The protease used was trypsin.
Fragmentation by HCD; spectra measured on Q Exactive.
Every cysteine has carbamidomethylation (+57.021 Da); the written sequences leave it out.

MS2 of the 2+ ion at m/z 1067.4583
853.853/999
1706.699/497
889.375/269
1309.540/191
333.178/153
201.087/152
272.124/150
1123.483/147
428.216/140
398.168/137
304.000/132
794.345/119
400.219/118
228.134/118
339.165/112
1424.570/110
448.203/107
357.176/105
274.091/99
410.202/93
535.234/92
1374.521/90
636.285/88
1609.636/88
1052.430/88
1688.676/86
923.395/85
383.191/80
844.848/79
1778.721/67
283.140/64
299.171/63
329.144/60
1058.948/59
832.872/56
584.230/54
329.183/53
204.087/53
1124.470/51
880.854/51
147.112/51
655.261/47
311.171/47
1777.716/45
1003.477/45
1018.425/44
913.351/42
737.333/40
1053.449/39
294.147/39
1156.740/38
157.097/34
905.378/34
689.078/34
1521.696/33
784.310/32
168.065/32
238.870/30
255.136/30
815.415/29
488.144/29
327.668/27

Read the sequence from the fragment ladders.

The 2+ precursor ion, m/z 1067.4583, has neutral mass 2132.902 Da.

y ladder from the C-terminus, baseline water + proton = 19.018:
y1 147.112: +128.094 = K
y 333.178: +186.066 = a gap (could be W, or A + D, or E + G, in either order)
y 448.203: +115.025 = D
y 535.234: +87.031 = S
y 636.285: +101.051 = T
y 737.333: +101.048 = T
y 794.345: +57.012 = G
y 923.395: +129.050 = E
y 1052.430: +129.035 = E
y 1123.483: +71.053 = A
y 1309.540: +186.057 = a gap (could be A + D, or E + G, in either order)
y 1424.570: +115.030 = D
y 1609.636: +185.066 = a gap (could be A + N, or G + Q, in either order)
y 1706.699: +97.063 = P
Whole peptide (MH+) minus the last y ion: 427.21 = a stretch of undetermined residues

From a start of one proton (1.007), the b ions read from the N-terminal end:
b 157.097: +156.090 = a gap (could be R, or G + V, in either order)
b 228.134: +71.037 = A
b 357.176: +129.042 = E
b 428.216: +71.040 = A

Putting the steps together: <156.090>AEAP<185.066>D<186.057>AEEGTTSD<186.066>K. This is not a full sequence.

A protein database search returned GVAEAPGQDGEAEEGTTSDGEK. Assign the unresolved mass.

156.090 = GV (calculated 156.090)
185.066 = GQ (calculated 185.080)
186.057 = GE (calculated 186.064)
186.066 = GE (calculated 186.064)
Its calculated mass is 2132.898 Da, and the precursor gives 2132.902.

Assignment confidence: 0.99
Marked peaks:
- y1, 147.112
- b2, 157.097
- internal AE, 201.087
- b3, 228.134
- internal AEA, 272.124
- internal PGQ, 283.140
- a4, 329.183
- y3, 333.178
- b4-H2O, 339.165
- b4, 357.176
- internal PGQD, 398.168
- a5, 400.219
- b5-H2O, 410.202
- b5, 428.216
- y4, 448.203
- y5, 535.234
- internal PGQDGE, 584.230
- y6, 636.285
- y13 2+, 655.261
- y7, 737.333
- y8, 794.345
- y17-H2O 2+, 844.848
- y17 2+, 853.853
- y18-NH3 2+, 880.854
- y18 2+, 889.375
- y9-H2O, 905.378
- y9, 923.395
- y10, 1052.430
- p-NH3 2+, 1058.948
- y11, 1123.483
- y13, 1309.540
- y14, 1424.570
- y16, 1609.636
- y17-H2O, 1688.676
- y17, 1706.699
- y18, 1777.716
- y18 isotope, 1778.721